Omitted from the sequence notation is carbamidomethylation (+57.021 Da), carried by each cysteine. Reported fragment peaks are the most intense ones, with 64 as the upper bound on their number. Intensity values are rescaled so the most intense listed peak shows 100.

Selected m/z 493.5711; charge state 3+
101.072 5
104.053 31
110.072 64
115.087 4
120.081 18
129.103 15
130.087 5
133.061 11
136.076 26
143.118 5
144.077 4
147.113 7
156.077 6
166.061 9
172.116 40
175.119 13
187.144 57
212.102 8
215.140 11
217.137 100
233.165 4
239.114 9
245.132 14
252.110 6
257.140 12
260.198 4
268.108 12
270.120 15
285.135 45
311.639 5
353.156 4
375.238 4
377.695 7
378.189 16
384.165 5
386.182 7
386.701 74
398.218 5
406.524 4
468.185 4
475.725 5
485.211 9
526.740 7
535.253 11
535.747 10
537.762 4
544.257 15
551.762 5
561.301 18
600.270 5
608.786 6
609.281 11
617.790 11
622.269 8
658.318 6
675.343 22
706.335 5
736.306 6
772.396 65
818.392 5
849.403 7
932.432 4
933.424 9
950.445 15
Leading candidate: MIFHTLNHTNHN
Confidence: firm, 99%
PTMs: none
Chemical formula: C64H95N21O18S
Precursor mass error: +2.0 ppm
Bonds covered: 10 of 11
Protein match: Uncharacterized protein (PF3D7_1319800, Q8IEB8)
Protein positions: 134-145
Neutral mass: 1477.691 Da
Order not fixed by the main ion series: M1-I2
Annotated peaks:
y1 133.06
y2 270.12
y3 384.17
y4 485.21
y5 622.27
y5^2 311.64
y6 736.31
y7 849.40
y8 950.45
y8^2 475.73
y9^2 544.26
y10^2 617.79
b2 245.13
y2-H2O 252.11
y4-NH3 468.19
y8-H2O 932.43
y8-NH3 933.42
y9-H2O^2 535.25
y9-NH3^2 535.75
y10-H2O^2 608.79
y10-NH3^2 609.28
a2 217.14
int TL-CO 187.14
int TL 215.14
int HT 239.11
int FH-CO 257.14
int FH 285.14
int NHT 353.16
int FHT 386.18
int IFH 398.22
M immonium 104.05
H immonium 110.07
F immonium 120.08

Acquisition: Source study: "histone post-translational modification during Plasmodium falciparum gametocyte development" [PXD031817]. The sample derives from Plasmodium falciparum 3D7. The sample: strain: 3D7; material: gametocytes; extract: acid-extracted histones, in-gel digest. enzyme=trypsin. Instrument for these spectra: Q Exactive Plus.